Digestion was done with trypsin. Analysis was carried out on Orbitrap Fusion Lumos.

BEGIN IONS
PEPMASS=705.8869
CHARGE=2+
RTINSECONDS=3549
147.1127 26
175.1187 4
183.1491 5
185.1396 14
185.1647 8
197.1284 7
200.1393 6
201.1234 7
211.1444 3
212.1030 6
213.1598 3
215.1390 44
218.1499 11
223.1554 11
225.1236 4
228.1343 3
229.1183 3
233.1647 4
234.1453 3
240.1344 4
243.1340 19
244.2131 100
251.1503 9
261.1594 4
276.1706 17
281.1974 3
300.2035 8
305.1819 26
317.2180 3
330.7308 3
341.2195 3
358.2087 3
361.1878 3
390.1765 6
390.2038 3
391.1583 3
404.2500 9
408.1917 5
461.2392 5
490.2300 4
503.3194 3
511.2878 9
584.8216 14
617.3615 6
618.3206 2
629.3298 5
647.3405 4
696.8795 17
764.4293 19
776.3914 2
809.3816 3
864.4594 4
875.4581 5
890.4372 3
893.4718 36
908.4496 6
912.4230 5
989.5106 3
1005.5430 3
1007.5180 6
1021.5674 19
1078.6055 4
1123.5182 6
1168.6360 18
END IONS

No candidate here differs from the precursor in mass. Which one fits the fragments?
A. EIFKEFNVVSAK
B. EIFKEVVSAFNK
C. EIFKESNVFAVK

A, i.e. EIFKEFNVVSAK. Count the b and y ions that match: 17 for A, 11 for B and 11 for C.

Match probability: 0.99
Peak labels:
  147.1127 y1
  218.1499 y2
  305.1819 y3
  404.2500 y4
  503.3194 y5
  617.3615 y6
  764.4293 y7
  893.4718 y8
  1021.5674 y9
  511.2878 y9^2
  1168.6360 y10
  584.8216 y10^2
  243.1340 b2
  390.2038 b3
  647.3405 b5
  908.4496 b7
  1007.5180 b8
  200.1393 y2-18
  201.1234 y2-17
  875.4581 y8-18
  225.1236 b2-18
  629.3298 b5-18
  776.3914 b6-18
  890.4372 b7-18
  989.5106 b8-18
  215.1390 a2
  696.8795 parent-18^2
  233.1647 internal-IF-28
  261.1594 internal-IF
  276.1706 internal-FK
  361.1878 internal-FNV
  391.1583 internal-EFN
  490.2300 internal-EFNV